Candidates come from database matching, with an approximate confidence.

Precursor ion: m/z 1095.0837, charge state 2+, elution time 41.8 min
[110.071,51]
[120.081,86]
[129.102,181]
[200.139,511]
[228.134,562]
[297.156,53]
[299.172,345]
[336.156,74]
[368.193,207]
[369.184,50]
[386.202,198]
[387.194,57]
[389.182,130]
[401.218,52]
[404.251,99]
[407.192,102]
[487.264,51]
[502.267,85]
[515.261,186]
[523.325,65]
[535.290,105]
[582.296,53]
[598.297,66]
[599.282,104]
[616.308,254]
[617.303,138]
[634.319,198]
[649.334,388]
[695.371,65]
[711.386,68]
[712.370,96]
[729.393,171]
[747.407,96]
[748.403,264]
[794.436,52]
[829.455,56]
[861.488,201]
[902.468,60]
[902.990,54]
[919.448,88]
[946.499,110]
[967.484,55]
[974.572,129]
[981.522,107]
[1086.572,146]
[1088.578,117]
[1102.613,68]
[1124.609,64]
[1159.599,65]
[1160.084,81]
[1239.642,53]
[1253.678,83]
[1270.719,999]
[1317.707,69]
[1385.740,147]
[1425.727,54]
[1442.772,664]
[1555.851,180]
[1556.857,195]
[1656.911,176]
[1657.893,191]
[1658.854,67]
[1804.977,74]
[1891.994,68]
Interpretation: NIASFTIGDPAQLLVNMKEK
Estimated confidence: 99%
Mass error: -1.5 ppm; Share of listed intensity explained: 76%; Bonds covered: 14 of 19; Taxon: Akkermansia muciniphila; Observed mass: 2188.153 Da
Marked peaks:
[110.071,51] "unknown"
[120.081,86] "Imm-F"
[129.102,181] "y1-H2O+"
[200.139,511] "a2+"
[228.134,562] "b2+"
[297.156,53] "int(PAQ)"
[299.172,345] "b3+"
[336.156,74] "int(SFT)"
[368.193,207] "b4-H2O+"
[369.184,50] "unknown"
[386.202,198] "b4+"
[387.194,57] "unknown"
[389.182,130] "unknown"
[401.218,52] "unknown"
[404.251,99] "y3+"
[407.192,102] "int(ASFT)"
[487.264,51] "unknown"
[502.267,85] "unknown"
[515.261,186] "b5-H2O+"
[523.325,65] "int(PAQLL)"
[535.290,105] "y4+"
[582.296,53] "unknown"
[598.297,66] "unknown"
[599.282,104] "unknown"
[616.308,254] "b6-H2O+"
[617.303,138] "unknown"
[634.319,198] "b6+"
[649.334,388] "y5+"
[695.371,65] "unknown"
[711.386,68] "unknown"
[712.370,96] "unknown"
[729.393,171] "b7-H2O+"
[747.407,96] "b7+"
[748.403,264] "y6+"
[794.436,52] "unknown"
[829.455,56] "unknown"
[861.488,201] "y7+"
[902.468,60] "unknown"
[902.990,54] "unknown"
[919.448,88] "b9+"
[946.499,110] "unknown"
[967.484,55] "unknown"
[974.572,129] "y8+"
[981.522,107] "y18++"
[1086.572,146] "parent-NH3++"
[1088.578,117] "unknown"
[1102.613,68] "unknown"
[1124.609,64] "unknown"
[1159.599,65] "unknown"
[1160.084,81] "unknown"
[1239.642,53] "unknown"
[1253.678,83] "y11-NH3+"
[1270.719,999] "y11+"
[1317.707,69] "unknown"
[1385.740,147] "y12+"
[1425.727,54] "y13-NH3+"
[1442.772,664] "y13+"
[1555.851,180] "y14+"
[1556.857,195] "y14+ M+1"
[1656.911,176] "y15+"
[1657.893,191] "unknown"
[1658.854,67] "unknown"
[1804.977,74] "unknown"
[1891.994,68] "unknown"

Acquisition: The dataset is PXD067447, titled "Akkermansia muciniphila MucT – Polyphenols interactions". This one is from Akkermansia muciniphila ATCC BAA-835. The sample was digested using trypsin. For these measurements the instrument was Orbitrap Exploris 480 and fragmentation was done by HCD.